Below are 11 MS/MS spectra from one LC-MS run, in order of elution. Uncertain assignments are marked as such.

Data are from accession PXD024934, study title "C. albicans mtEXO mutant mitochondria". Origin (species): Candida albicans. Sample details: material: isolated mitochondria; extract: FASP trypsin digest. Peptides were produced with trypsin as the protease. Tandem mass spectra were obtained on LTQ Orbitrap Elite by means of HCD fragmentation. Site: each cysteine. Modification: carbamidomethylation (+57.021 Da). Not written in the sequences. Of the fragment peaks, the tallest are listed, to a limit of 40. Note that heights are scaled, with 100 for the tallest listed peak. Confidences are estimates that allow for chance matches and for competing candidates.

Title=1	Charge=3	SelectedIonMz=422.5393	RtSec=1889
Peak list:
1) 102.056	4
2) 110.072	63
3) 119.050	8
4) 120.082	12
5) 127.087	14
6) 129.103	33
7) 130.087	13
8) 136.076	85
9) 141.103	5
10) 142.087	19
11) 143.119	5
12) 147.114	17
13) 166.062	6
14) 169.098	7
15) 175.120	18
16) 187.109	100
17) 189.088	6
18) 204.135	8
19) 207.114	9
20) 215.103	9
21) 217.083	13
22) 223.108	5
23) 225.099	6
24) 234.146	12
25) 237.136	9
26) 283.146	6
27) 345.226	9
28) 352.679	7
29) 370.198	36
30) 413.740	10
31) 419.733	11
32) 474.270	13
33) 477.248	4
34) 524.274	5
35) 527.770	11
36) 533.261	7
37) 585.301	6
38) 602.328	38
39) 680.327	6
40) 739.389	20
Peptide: YSSEDHSIISK
Estimated probability: 0.45
Could also be: ISTASWSPDSSK - 0.15
Different peptides fit this precursor.
Annotated peaks, taking the likeliest candidate: 102.056 -> imm. E, 110.072 -> imm. H, 129.103 -> y1-H2O, 130.087 -> y1-NH3, 136.076 -> imm. Y, 147.114 -> y1, 223.108 -> a2, 234.146 -> y2

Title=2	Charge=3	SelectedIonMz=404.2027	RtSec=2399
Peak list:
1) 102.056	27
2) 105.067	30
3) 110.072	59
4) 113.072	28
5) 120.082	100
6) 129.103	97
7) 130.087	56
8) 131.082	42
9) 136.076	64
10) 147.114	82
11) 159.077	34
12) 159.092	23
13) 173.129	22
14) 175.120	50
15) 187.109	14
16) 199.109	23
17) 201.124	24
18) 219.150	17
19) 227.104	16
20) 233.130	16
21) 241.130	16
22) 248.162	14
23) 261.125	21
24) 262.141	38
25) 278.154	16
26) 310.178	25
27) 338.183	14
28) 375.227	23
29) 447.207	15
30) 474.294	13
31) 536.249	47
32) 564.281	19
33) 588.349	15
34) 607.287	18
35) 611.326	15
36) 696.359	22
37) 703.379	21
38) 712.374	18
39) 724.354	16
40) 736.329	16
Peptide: SCLFDSTRPK
Estimated probability: 0.45
Annotated peaks: 120.082 -> imm. F, 129.103 -> y1-H2O, 130.087 -> y1-NH3, 147.114 -> y1, 588.349 -> y5, 703.379 -> y6

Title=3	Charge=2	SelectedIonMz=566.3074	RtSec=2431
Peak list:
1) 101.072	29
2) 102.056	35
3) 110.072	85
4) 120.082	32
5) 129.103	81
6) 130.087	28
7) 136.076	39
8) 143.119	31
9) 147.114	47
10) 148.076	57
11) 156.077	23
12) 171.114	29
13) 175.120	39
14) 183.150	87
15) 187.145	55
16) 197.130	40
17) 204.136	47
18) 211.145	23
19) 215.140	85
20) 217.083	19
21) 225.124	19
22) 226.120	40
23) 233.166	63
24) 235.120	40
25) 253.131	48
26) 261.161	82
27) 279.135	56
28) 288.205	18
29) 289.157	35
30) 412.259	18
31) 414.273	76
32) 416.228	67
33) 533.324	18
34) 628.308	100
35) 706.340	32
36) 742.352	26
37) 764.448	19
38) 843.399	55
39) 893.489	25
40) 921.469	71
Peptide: not identified

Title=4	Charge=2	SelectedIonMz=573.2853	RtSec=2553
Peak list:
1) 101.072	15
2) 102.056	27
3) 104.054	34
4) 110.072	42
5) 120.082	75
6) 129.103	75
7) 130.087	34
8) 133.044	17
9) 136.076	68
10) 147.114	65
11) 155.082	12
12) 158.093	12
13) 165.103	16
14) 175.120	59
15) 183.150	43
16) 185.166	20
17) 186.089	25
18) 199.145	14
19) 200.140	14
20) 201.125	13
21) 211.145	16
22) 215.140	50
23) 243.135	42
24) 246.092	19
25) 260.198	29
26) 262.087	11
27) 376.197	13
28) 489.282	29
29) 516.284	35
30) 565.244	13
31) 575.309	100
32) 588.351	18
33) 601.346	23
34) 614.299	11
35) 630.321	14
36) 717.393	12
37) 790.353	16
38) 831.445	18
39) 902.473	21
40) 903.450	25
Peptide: LELCNPGGSAK
Estimated probability: 0.90
Share of listed intensity explained: 36%
Bonds covered: 5 of 10
Organism: Candida albicans
Annotated peaks: 102.056 -> imm. E, 129.103 -> y1-H2O, 130.087 -> y1-NH3, 133.044 -> imm. C(cam), 147.114 -> y1, 200.140 -> y2-H2O, 201.125 -> y2-NH3, 215.140 -> a2, 243.135 -> b2, 516.284 -> y6, 630.321 -> y7, 790.353 -> y8, 903.450 -> y9

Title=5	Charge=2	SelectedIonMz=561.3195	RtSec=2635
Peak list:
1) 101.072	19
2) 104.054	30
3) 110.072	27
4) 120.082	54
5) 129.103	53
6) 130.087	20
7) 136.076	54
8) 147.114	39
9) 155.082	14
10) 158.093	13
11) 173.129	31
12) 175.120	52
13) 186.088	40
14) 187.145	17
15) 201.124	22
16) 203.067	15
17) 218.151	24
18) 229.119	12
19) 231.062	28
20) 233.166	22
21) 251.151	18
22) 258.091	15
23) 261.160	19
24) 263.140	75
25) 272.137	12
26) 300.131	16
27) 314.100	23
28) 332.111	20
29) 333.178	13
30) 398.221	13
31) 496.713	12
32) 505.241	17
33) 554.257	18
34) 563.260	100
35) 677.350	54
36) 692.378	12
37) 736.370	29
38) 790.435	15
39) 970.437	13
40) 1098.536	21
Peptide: LFAISKDEAK
Estimated probability: 0.80
Annotated peaks: 120.082 -> imm. F, 129.103 -> y1-H2O, 130.087 -> y1-NH3, 147.114 -> y1, 201.124 -> y2-NH3, 218.151 -> y2, 233.166 -> a2, 261.160 -> b2, 677.350 -> y6, 790.435 -> y7

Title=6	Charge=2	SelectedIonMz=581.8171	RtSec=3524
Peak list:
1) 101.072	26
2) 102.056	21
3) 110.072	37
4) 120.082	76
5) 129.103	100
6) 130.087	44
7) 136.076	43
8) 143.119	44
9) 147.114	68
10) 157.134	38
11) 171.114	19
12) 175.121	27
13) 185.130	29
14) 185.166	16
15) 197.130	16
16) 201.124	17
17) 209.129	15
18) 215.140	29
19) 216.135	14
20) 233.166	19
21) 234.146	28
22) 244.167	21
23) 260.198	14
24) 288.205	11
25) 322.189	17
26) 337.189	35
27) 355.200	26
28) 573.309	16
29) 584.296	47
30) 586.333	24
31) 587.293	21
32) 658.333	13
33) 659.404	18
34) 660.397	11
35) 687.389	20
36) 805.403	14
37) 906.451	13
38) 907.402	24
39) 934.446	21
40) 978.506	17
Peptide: ALAGYTPSNLR
Estimated probability: 0.80
Annotated peaks: 136.076 -> imm. Y, 157.134 -> a2, 175.121 -> y1, 185.130 -> b2, 288.205 -> y2, 573.309 -> p-NH3(2+), 586.333 -> y5, 687.389 -> y6, 978.506 -> y9

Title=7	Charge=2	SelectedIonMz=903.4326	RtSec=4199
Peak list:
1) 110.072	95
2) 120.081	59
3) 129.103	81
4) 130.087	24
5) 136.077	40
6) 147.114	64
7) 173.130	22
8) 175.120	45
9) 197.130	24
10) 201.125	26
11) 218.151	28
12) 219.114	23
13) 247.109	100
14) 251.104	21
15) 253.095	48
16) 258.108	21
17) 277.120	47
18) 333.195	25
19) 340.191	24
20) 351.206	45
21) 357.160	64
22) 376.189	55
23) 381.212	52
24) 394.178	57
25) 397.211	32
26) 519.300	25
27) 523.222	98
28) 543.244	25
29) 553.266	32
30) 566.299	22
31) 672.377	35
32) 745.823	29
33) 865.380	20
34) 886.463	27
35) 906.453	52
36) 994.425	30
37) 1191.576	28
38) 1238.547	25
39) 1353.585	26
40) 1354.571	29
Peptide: no reliable match

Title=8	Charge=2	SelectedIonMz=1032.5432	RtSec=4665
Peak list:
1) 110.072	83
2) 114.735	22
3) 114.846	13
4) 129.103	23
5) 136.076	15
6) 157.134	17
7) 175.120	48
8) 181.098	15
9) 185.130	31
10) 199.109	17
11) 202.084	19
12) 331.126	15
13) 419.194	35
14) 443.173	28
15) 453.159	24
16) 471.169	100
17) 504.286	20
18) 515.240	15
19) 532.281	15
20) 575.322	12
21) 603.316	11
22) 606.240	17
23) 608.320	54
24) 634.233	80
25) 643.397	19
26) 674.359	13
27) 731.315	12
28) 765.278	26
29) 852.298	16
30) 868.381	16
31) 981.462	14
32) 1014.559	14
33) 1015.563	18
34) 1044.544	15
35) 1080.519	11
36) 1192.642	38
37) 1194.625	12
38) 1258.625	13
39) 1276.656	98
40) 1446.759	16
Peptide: AIAPTYGIPVVLHTDHCAK as its M+1 isotope
Estimated probability: 0.90
Share of listed intensity explained: 39%
Bonds covered: 9 of 18
Annotated peaks: 110.072 -> imm. H, 129.103 -> y1-H2O, 136.076 -> imm. Y, 157.134 -> a2, 185.130 -> b2, 419.194 -> internal PTYG, 515.240 -> y4, 532.281 -> internal PTYGI, 674.359 -> b7, 731.315 -> y6, 868.381 -> y7, 981.462 -> y8, 1080.519 -> y9, 1258.625 -> y11-H2O, 1276.656 -> y11, 1446.759 -> y13

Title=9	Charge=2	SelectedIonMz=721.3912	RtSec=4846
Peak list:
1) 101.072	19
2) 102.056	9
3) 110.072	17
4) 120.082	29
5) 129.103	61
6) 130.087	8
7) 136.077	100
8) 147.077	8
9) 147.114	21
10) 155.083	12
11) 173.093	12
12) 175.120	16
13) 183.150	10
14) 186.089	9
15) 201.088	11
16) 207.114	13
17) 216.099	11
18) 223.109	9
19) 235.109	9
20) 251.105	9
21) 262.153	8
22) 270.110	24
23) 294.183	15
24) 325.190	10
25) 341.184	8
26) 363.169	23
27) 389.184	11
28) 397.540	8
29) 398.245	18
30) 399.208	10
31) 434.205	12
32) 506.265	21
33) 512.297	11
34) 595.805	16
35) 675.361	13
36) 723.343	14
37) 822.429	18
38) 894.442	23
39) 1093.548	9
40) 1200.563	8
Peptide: NPIFQTETIPGPK
Estimated probability: 0.50
Annotated peaks: 101.072 -> imm. Q, 102.056 -> imm. E, 120.082 -> imm. F, 129.103 -> y1-H2O, 130.087 -> y1-NH3, 147.114 -> y1, 325.190 -> b3, 398.245 -> y4
Likely interfering peptide: AYQAIPYQPDFK, charge 2, m/z 720.86; its peaks: 235.109 -> b2, 294.183 -> y2, 363.169 -> b3, 434.205 -> b4, 506.265 -> y4, 894.442 -> y7

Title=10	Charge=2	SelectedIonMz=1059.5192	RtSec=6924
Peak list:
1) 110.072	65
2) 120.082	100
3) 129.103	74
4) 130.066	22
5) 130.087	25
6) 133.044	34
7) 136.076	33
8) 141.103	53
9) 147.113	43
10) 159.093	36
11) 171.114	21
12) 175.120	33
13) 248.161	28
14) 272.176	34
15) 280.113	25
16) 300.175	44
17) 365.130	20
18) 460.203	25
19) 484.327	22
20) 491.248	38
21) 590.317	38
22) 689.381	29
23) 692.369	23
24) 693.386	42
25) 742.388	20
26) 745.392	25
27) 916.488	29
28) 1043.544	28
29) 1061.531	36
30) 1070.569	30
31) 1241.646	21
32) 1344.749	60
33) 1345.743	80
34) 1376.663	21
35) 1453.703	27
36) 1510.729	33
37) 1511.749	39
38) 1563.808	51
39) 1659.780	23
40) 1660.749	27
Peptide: none found

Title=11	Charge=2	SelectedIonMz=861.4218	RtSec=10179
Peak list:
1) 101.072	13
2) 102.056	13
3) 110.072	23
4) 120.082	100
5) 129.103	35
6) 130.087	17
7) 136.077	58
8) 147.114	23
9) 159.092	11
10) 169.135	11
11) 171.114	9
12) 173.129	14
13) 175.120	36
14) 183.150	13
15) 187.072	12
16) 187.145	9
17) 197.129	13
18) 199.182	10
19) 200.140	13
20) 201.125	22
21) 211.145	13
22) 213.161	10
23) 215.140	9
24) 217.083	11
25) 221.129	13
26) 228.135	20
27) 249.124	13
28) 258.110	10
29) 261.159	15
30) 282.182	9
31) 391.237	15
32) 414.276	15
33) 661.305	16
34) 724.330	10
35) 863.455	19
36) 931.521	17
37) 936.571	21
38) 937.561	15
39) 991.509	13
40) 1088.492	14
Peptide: no reliable match